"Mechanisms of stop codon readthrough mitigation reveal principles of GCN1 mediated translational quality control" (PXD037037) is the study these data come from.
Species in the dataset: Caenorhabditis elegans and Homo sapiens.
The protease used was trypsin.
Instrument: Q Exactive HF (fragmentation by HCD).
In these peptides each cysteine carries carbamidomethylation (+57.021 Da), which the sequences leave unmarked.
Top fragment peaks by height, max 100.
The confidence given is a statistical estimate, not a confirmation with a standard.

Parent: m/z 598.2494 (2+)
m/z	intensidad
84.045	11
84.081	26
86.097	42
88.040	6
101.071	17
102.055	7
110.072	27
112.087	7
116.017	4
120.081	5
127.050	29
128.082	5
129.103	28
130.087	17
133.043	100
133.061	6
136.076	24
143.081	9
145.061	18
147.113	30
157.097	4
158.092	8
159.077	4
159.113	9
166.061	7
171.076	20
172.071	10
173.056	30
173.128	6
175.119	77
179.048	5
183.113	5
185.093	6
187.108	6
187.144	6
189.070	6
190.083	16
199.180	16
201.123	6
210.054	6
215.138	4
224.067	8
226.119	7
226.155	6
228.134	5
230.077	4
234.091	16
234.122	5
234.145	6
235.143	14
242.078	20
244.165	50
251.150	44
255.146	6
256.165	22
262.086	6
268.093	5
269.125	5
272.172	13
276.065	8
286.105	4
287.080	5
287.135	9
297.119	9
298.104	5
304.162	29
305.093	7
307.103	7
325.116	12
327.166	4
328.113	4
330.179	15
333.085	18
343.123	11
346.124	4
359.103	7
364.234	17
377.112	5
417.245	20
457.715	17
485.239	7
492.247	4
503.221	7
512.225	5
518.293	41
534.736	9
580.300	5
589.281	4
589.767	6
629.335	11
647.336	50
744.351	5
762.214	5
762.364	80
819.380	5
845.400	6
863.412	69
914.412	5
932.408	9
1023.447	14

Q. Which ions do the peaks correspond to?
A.
| m/z | ion |
|---|---|
| 175.119 | y1+ |
| 304.162 | y2+ |
| 417.245 | y3+ |
| 518.293 | y4+ |
| 647.336 | y5+ |
| 762.364 | y6+ |
| 863.412 | y7+ |
| 1023.447 | y8+ |
| 512.225 | y8++ |
| 173.056 | b2+ |
| 333.085 | b3+ |
| 158.092 | y1-NH3+ |
| 287.135 | y2-NH3+ |
| 744.351 | y6-H2O+ |
| 845.400 | y7-H2O+ |
| 503.221 | y8-H2O++ |
| 145.061 | a2+ |
| 305.093 | a3+ |
| 328.113 | int(TDE-H2O) |
| 346.124 | int(TDE) |
| 359.103 | int(DCT-H2O) |
| 377.112 | int(DCT) |
| 84.045 | Imm-E-H2O |
| 86.097 | Imm-L/I |
| 88.040 | Imm-D |
| 102.055 | Imm-E |
| 112.087 | Imm-R-NH3 |
| 133.043 | Imm-C(cam) |

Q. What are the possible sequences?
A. GDCTDETIER (confidence 99%)